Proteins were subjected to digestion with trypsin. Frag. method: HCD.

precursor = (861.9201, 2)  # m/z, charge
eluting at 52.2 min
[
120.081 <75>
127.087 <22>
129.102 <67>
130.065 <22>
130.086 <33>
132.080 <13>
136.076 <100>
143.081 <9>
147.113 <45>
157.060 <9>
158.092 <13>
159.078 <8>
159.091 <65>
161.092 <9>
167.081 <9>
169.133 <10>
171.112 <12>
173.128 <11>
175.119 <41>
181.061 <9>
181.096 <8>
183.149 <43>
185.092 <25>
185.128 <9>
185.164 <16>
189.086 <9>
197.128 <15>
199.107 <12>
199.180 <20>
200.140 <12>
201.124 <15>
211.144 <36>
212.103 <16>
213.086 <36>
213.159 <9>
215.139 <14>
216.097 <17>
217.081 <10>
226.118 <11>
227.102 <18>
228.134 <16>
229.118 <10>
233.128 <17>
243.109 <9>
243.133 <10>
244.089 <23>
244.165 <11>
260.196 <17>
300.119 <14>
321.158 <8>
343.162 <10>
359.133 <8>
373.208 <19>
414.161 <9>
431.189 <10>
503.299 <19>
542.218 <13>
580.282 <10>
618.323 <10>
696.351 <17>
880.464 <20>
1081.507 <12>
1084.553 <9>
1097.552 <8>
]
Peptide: STPDSNQIYVDGWLK (likely, 80%)
Identified fragments: 147.113 = y1 | 260.196 = y2 | 503.299 = y4 | 618.323 = y5 | 189.086 = b2 | 129.102 = y1-H2O | 130.086 = y1-NH3 | 161.092 = a2 | 300.119 = int PDS | 359.133 = int DGW | 414.161 = int PDSN | 542.218 = int PDSNQ | 136.076 = Imm-Y | 159.091 = Imm-W